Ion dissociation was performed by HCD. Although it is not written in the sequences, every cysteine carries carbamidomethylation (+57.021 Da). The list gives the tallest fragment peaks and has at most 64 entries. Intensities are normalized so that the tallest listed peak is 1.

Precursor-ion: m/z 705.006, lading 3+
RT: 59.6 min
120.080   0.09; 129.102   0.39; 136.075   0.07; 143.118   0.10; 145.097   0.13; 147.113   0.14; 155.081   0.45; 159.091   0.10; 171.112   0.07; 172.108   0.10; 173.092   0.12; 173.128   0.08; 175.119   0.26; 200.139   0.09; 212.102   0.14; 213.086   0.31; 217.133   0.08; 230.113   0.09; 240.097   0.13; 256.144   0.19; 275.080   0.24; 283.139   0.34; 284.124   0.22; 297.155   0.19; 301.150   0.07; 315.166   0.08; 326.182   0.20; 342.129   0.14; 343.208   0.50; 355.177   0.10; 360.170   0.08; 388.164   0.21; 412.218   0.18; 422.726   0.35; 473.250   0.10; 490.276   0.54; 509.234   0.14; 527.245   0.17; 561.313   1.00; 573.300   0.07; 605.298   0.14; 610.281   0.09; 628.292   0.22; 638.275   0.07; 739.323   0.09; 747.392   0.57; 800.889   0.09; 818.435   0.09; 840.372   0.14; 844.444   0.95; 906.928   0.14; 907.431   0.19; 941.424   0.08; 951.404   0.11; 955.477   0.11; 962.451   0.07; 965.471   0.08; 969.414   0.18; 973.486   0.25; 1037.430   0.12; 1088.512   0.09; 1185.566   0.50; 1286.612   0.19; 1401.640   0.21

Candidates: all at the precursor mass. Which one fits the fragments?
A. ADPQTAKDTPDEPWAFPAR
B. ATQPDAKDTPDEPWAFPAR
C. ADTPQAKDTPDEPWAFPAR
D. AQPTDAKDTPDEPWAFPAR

B = ATQPDAKDTPDEPWAFPAR. Number of matched b and y ions: 15 for A, 17 for B, 14 for C and 15 for D.

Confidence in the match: high
Interpreted peaks: 120.080 is immonium F | 145.097 is a2 | 155.081 is b2-H2O | 159.091 is immonium W | 172.108 is y3++ | 173.092 is b2 | 175.119 is y1 | 200.139 is internal AK | 212.102 is internal TQ-H2O | 213.086 is internal PD | 230.113 is internal TQ | 283.139 is b3-H2O | 284.124 is b3-NH3 | 301.150 is b3 | 315.166 is internal DAK | 326.182 is y3-NH3 | 342.129 is internal PDE | 343.208 is y3 | 355.177 is internal PWA | 412.218 is internal PDAK | 422.726 is y7++ | 473.250 is y4-NH3 | 490.276 is y4 | 527.245 is internal PDAKD | 561.313 is y5 | 628.292 is internal PDAKDT | 747.392 is y6 | 800.889 is y14++ | 844.444 is y7 | 906.928 is y16++ | 907.431 is y16++ 13C | 955.477 is y8-H2O | 962.451 is y17-NH3++ | 973.486 is y8 | 1088.512 is y9 | 1185.566 is y10 | 1286.612 is y11 | 1401.640 is y12